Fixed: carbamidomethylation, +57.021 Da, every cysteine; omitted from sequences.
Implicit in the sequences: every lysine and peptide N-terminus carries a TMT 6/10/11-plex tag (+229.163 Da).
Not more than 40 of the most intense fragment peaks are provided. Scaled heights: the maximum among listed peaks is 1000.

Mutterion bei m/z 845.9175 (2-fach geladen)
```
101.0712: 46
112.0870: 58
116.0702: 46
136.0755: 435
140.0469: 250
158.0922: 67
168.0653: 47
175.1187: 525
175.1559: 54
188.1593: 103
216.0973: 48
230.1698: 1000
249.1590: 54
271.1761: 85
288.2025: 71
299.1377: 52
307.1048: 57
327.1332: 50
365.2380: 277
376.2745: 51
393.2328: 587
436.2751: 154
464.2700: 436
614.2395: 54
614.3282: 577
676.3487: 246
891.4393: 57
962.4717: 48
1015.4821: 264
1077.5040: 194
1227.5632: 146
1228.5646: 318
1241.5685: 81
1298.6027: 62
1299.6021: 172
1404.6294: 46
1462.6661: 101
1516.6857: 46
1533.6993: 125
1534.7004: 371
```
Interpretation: YAPDSQADYYIR (confident)
Formula: C74[13C]4H112N17[15N]O24
Explained intensity: 74%
Organism: Nematostella vectensis
Observed mass: 1689.820 Da
Residues the ladder does not order: P3-D4, S5-Q6
Fragment annotation:
intact tag	230.17
b1	393.23
y4	614.33
y1	175.12
b2	464.27
imm. Y	136.08
a1	365.24
y8	1015.48
b4	676.35
b8	1077.50
a2	436.28
y10	1227.56
y2-NH3	271.18
y2	288.20
y1-NH3	158.09
y11	1298.60
imm. R-NH3	112.09
b6	891.44
PDSQAD internal	614.24
YY-CO internal	299.14
YY internal	327.13
b7	962.47
SQ internal	216.10
imm. Q	101.07

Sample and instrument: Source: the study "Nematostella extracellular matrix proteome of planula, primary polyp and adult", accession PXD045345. The sample derives from Nematostella vectensis. The sample: material: decellularized mesoglea (extracellular matrix). Digestion enzyme: trypsin. Mass spectrometer used: Q Exactive.